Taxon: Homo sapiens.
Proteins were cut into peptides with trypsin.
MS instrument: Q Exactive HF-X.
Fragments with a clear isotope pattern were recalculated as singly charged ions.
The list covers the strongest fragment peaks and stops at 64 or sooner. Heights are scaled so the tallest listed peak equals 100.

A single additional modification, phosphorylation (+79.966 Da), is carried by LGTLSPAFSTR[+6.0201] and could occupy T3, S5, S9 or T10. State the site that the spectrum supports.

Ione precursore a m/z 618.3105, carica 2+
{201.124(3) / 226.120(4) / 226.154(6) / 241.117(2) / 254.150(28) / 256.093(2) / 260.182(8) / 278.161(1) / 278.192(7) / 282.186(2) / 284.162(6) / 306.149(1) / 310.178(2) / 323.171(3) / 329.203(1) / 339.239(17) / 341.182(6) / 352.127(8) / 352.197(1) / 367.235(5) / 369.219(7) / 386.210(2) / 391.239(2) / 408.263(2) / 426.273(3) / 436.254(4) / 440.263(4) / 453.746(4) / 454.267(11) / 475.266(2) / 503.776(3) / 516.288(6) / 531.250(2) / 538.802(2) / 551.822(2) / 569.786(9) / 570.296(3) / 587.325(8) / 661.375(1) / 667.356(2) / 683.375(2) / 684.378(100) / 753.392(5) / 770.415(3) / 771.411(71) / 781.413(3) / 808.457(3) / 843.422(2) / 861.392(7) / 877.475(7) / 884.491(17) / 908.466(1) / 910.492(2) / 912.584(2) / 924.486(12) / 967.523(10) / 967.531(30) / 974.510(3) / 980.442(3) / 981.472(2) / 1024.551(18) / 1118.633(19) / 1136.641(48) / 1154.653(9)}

The signal assigned to b3+ at 352.127, y7+ at 771.411 and y8+ at 884.491 is compatible with T3 and not with S5. Looking at y6+ at 684.378, y7+ at 771.411 and y8+ at 884.491, the match is with T3, not with S9. Take y6+ at 684.378, y7+ at 771.411 and y8+ at 884.491: this evidence fits T3 and not T10. The peptide is LGT[+79.9663]LSPAFSTR[+6.0201]; the site is T3.

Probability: 99%
Matched peaks: y6+ (684.378) | y7+ (771.411) | y9-H3PO4+ (967.531) | b3-H3PO4+ (254.150) | y10-H3PO4+ (1024.551) | y8+ (884.491) | b5-H3PO4+ (454.267) | b3+ (352.127) | y5+ (587.325) | y3+ (369.219) | y4+ (516.288) | b4-H3PO4+ (367.235) | int. LS (201.124) | y5-NH3+ (570.296) | y7++ (386.210) | y6-NH3+ (667.356) | y2+ (282.186)